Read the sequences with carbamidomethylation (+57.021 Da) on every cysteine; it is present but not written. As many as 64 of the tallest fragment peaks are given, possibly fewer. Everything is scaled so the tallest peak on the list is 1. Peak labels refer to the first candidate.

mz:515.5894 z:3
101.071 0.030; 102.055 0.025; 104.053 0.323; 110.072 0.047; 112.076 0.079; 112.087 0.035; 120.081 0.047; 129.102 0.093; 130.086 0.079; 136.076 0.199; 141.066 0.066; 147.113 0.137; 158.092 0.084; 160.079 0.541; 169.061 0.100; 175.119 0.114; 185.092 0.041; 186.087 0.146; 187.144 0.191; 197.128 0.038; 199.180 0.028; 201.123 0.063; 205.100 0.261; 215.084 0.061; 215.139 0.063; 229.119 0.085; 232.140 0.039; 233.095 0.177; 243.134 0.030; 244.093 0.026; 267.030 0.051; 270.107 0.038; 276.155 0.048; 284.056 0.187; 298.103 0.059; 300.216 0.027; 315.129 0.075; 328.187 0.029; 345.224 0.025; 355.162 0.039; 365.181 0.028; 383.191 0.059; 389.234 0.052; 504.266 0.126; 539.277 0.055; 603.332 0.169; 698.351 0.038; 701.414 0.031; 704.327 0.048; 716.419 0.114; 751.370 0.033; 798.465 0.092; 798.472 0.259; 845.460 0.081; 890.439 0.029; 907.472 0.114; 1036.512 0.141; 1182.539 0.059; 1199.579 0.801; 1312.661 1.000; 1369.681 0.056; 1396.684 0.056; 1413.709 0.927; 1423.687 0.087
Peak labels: immonium E = 102.055, immonium M = 104.053, immonium R-NH3 = 112.087, immonium Y = 136.076, y1-NH3 = 158.092, y1 = 175.119, internal TI-CO = 187.144, internal TI-H2O = 197.128, a2 = 205.100, b2-H2O = 215.084, internal TI = 215.139, y2 = 232.140, b2 = 233.095, internal EN = 244.093, y3 = 345.224, y11-H2O^2 = 698.351, y6 = 751.370, y7-NH3 = 890.439, y7 = 907.472, y8 = 1036.512, y9 = 1199.579, y10 = 1312.661, y11-NH3 = 1396.684, y11 = 1413.709
Interpretation: MTIYERENYLGR - 99%
Modified residues: none; Formula: C67H105N19O21S; Calculated monoisotopic mass: 1543.7453 Da; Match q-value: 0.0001; From protein: Beta-crystallin A4 (cryba4, Q52JI7); Taxon: Danio rerio

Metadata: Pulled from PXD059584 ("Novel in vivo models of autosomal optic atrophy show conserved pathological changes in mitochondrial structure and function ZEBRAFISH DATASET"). The sample material stems from Danio rerio. Recorded for this sample: material: larval heads. The peptides come from proteins digested with trypsin. Spectrometer: Q Exactive. The software merged each recognised isotope cluster into one peak at charge 1.